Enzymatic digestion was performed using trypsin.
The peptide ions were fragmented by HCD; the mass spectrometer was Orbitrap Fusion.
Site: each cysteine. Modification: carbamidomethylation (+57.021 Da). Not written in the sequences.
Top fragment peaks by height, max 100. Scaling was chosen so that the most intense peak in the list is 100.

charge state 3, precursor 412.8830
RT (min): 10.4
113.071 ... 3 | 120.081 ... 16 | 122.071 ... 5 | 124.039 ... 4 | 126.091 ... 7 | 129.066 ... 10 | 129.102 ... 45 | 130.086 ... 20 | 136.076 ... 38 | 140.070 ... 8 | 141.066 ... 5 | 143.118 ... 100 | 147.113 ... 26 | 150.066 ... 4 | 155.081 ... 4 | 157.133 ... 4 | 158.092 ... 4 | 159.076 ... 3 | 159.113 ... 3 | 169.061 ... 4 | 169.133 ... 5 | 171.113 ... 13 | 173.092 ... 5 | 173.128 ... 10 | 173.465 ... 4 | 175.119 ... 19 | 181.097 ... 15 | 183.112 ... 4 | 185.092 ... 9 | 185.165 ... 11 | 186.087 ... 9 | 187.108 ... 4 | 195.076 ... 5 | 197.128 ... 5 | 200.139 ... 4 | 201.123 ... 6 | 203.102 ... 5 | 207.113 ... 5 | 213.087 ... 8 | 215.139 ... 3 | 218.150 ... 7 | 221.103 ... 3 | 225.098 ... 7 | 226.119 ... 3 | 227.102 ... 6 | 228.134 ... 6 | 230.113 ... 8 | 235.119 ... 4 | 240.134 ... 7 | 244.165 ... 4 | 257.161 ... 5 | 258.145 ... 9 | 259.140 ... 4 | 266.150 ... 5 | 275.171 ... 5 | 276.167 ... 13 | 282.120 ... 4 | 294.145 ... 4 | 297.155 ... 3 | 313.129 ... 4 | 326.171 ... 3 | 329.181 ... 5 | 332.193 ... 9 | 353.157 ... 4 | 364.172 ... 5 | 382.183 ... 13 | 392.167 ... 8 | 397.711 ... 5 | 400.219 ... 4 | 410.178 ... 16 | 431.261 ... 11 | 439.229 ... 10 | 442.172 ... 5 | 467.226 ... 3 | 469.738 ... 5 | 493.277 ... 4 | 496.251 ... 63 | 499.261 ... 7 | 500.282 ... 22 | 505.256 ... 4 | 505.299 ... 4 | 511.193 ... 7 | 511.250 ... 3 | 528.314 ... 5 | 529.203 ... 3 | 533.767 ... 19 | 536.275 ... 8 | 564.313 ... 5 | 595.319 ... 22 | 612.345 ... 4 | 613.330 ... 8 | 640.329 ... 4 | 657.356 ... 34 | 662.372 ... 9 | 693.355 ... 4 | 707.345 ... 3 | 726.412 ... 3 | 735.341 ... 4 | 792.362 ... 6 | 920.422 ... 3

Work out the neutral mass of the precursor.
1235.627 Da [(m/z − 1.00728) × 3].

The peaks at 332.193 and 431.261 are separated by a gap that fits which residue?
A difference of 99.068 is observed; it matches valine (V), residue mass 99.068.

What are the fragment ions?
y_1 (147.113) | y_2 (275.171) | y_3 (332.193) | y_4 (431.261) | y_6 (657.356) | y_6 2+ (329.181) | y_7 2+ (397.711) | y_9 2+ (469.738) | y_10 2+ (505.256) | y_11 2+ (533.767) | b_2 (171.113) | b_3 (228.134) | y_1-H2O (129.102) | y_1-NH3 (130.086) | y_2-H2O (257.161) | y_2-NH3 (258.145) | y_6-NH3 (640.329) | y_10-H2O 2+ (496.251) | a_2 (143.118) | a_3 (200.139) | internal GAG (186.087) | internal GSH (282.120) | internal PEV (326.171) | internal AGSH (353.157) | internal PEVGQ (511.250)

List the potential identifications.
GLGAGSHPEVGQK
Confidence in the match: high, 99%

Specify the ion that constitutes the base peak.
The m/z 143.118 peak is a_2, meaning the first 2 residues (GL), charge 1+, minus CO.

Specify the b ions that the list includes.
b2 and b3.

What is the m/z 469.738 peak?
That's y_9 2+ at m/z 469.738, in other words the last 9 residues (GSHPEVGQK), charge 2+.